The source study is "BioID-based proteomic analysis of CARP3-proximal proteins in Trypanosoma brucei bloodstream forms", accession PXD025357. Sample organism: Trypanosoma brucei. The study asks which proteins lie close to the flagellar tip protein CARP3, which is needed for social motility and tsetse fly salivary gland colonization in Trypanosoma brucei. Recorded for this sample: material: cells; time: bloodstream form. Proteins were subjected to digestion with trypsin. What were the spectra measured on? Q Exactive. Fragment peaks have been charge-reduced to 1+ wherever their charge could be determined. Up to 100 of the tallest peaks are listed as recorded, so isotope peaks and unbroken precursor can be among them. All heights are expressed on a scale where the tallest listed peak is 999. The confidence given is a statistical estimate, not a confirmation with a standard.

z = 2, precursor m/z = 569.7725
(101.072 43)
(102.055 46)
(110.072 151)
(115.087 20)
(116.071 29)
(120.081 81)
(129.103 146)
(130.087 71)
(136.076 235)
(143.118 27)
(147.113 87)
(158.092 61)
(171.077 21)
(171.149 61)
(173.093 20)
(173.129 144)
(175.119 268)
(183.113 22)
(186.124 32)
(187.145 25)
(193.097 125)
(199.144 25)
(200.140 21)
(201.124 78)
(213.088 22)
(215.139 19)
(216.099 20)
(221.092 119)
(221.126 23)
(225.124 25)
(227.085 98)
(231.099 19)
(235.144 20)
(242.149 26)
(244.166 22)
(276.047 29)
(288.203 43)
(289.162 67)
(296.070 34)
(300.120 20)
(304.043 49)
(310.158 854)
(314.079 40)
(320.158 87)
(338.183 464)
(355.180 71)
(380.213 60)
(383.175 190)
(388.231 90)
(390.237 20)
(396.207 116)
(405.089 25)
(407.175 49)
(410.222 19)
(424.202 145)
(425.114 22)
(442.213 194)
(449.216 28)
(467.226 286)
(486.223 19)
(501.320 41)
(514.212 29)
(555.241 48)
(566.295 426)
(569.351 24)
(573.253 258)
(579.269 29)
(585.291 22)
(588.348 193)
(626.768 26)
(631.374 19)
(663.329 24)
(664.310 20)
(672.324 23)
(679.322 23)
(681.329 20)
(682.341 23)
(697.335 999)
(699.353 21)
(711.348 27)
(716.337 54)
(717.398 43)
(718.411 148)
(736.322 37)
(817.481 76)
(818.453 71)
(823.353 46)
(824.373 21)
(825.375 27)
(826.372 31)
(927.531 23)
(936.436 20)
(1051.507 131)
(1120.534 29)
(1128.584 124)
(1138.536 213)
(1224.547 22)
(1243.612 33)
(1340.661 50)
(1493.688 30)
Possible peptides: {"SK[Biotin]MVEYR": "fairly confident"}
Matched intensity: 44%
Bond coverage: 6 of 6
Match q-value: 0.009
Precursor neutral mass: 1137.530 Da
Fragment annotation:
m/z 697.335: y5
m/z 338.183: y2
m/z 566.295: y4
m/z 467.226: y3
m/z 175.119: y1
m/z 573.253: b3
m/z 136.076: imm. Y
m/z 1138.536: parent
m/z 442.213: b2
m/z 424.202: b2-H2O
m/z 1051.507: y6
m/z 158.092: y1-NH3
m/z 555.241: b3-H2O
m/z 102.055: imm. E
m/z 449.216: y3-H2O
m/z 672.324: b4
m/z 679.322: y5-H2O
m/z 585.291: int(K[Biotin]MV)
m/z 486.223: int(K[Biotin]M)